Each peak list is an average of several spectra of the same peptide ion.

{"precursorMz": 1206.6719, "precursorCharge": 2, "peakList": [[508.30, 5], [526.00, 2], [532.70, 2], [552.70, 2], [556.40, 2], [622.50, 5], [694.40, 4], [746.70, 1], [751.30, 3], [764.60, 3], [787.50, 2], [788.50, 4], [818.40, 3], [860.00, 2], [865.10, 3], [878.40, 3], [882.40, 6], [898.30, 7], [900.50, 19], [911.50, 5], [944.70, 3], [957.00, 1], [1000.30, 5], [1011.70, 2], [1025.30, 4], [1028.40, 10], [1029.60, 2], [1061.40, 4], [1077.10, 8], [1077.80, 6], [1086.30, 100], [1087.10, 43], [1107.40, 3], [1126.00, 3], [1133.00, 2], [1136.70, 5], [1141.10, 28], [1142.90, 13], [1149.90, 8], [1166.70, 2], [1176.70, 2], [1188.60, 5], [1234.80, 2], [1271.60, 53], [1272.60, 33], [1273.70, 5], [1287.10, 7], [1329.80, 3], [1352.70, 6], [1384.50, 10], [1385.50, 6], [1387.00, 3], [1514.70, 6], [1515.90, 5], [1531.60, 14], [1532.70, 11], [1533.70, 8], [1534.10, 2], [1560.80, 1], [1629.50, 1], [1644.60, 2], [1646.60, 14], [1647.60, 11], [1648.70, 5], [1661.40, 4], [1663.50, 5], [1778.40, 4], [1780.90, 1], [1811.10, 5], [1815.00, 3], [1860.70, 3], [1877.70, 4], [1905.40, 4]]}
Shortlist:
  LKPGLEKDFLPLYFGWFLTK (99%)
Mods: none
Chemical formula: C122H178N24O27
Taxon: Rattus norvegicus
What each peak is: y4 (508.30), y5 (694.40), y6 (751.30), y7 (898.30), b9 (1028.40), b9 isotope (1029.60), y8 (1061.40), y18-H2O 2+ (1077.10), y18 2+ (1086.30), y19-H2O 2+ (1141.10), y19 2+ (1149.90), y10 (1271.60), y10 isotope (1272.60), y11 (1384.50), y11 isotope (1385.50), y12 (1531.60), y12 isotope (1532.70), b14-NH3 (1644.60), y13 (1646.60), y13 isotope (1647.60)

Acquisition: The sample under study is from Rattus norvegicus. Fragmentation used: CID. Fragment masses are of low resolution, good to about 0.5 m/z.